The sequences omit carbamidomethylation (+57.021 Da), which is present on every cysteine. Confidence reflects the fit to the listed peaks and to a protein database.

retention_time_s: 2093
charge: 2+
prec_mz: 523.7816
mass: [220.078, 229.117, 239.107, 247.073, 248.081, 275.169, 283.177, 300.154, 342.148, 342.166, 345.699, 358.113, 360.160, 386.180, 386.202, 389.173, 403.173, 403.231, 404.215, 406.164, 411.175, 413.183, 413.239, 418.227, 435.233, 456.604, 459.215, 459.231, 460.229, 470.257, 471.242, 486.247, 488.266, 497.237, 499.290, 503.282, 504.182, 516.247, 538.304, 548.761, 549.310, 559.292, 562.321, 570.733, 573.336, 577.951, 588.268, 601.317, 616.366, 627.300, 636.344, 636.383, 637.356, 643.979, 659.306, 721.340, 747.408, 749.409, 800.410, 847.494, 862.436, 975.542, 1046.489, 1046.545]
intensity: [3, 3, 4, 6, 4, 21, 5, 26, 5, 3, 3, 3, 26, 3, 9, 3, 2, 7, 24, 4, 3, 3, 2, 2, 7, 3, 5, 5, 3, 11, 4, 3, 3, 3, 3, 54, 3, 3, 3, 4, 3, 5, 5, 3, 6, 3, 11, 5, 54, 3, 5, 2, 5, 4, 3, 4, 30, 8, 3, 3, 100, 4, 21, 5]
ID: ALDMLVEAGK
Confidence in the match: 0.99
Alternatives: -
Modified residues: none
Error: +0.8 ppm
Explained intensity: 62%
Organism: Caulobacter vibrioides
Precursor neutral mass: 1045.549 Da
Labelled peaks: internal LD = 229.117; internal DM = 247.073; y3 = 275.169; b3 = 300.154; internal LDM = 360.160; y4-H2O = 386.202; y4 = 404.215; b4-H2O = 413.183; internal LVEA = 413.239; y9++ = 488.266; y5 = 503.282; y6 = 616.366; y7 = 747.408; y8 = 862.436

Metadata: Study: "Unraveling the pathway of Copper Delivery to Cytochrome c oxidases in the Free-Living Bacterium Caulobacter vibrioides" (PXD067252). The sample was prepared from Caulobacter vibrioides NA1000. Conditions of this sample: strain: NA1000; material: whole cells. Proteolytic enzyme: trypsin. Acquisition instrument: timsTOF Pro.